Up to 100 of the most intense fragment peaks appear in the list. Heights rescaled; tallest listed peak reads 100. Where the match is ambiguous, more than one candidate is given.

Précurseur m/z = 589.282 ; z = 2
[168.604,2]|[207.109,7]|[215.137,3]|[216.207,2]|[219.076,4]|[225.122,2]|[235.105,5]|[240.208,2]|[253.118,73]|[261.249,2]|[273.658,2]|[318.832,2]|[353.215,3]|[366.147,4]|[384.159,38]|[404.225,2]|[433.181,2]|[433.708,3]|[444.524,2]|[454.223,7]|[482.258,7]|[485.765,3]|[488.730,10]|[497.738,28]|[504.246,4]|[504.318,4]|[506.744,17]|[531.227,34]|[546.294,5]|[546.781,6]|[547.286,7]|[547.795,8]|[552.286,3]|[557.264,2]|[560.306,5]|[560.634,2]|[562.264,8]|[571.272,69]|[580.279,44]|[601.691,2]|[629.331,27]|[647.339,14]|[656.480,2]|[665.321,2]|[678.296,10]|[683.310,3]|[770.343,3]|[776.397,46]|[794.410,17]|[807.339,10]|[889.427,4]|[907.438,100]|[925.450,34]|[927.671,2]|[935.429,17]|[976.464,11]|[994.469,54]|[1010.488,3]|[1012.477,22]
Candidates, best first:
  ELKEFFMSF (confidence 99%)
Molecular formula: C57H80N10O15S
Theoretical neutral mass: 1176.5525 Da
Explained intensity: 75%
Cleavages seen: 7 of 8
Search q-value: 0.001
Protein match: Ras GTPase-activating protein-binding protein 2 (G3BP2, Q9UN86)
Protein's organism: Homo sapiens
Order taken from the database: E1-L2
Peak labels: 215.137 [a2], 225.122 [b2-H2O], 235.105 [y2-H2O], 253.118 [y2], 353.215 [b3-H2O], 366.147 [y3-H2O], 384.159 [y3], 454.223 [b7-H2O²⁺], 482.258 [b4-H2O], 497.738 [b8-H2O²⁺], 506.744 [b8²⁺], 531.227 [y4], 580.279 [prec-H2O²⁺], 629.331 [b5-H2O], 647.339 [b5], 678.296 [y5], 776.397 [b6-H2O], 794.410 [b6], 807.339 [y6], 907.438 [b7-H2O], 925.450 [b7], 935.429 [y7], 994.469 [b8-H2O], 1012.477 [b8]

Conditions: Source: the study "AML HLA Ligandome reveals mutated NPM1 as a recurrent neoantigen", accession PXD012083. Sample: Homo sapiens. Experimental condition: material: peripheral blood mononuclear cells; clinical group: acute myeloid leukemia; extract: HLA-bound peptides (immunoprecipitation). Keep in mind that nobody digested this sample with a protease before measuring it. Fragmentation = CID.